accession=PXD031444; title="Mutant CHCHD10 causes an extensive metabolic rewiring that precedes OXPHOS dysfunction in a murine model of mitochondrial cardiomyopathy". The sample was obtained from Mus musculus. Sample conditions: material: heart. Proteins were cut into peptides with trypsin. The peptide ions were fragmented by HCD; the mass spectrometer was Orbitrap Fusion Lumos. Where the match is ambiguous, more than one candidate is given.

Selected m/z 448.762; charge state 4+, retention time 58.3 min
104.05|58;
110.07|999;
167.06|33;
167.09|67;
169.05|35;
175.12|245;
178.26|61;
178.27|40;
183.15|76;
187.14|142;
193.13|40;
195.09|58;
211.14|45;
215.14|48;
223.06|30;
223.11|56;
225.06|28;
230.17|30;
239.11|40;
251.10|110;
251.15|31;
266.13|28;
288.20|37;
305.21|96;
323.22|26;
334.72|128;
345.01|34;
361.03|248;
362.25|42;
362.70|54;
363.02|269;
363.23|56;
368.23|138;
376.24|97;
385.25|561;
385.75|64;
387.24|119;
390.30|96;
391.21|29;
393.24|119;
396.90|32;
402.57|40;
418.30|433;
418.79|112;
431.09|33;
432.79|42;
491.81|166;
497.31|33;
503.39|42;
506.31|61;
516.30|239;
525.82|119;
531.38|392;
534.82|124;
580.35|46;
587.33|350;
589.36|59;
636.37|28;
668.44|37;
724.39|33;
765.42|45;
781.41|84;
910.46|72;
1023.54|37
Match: [+304.2071]-LLHTLEGHAMPIR
Confidence in the match: 0.99
Modified residues: a TMTpro tag on the N-terminus | Formula: C74[13C]7H135N21[15N]2O20S | Calculated mass: 1791.0150 Da | Matched intensity: 73% | Bond coverage: 12 of 12 | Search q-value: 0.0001 | Protein: Superkiller complex protein 8 (Skic8, Q9ERF3) | Location: 182-194 | Organism: Mus musculus | Residues whose order the peaks leave open: none
Annotation:
104.05 imm M
110.07 imm H
167.09 int GH-CO
175.12 y1
183.15 int PI-CO
187.14 int TL-CO
193.13 y3(2+)
195.09 int GH
211.14 int PI
215.14 int TL
239.11 int HT
251.15 int LH
266.13 int GHA
288.20 y2
305.21 intact tag
334.72 b3(2+)
362.70 y6(2+)
368.23 y3-NH3
376.24 b4-H2O(2+)
385.25 y3
390.30 a1
391.21 y7(2+)
402.57 b8(3+)
418.30 b1
432.79 b5-H2O(2+)
497.31 b6-H2O(2+)
503.39 a2
506.31 b6(2+)
516.30 y4
525.82 b7-H2O(2+)
531.38 b2
534.82 b7(2+)
587.33 y5
668.44 b3
724.39 y6
781.41 y7
910.46 y8
1023.54 y9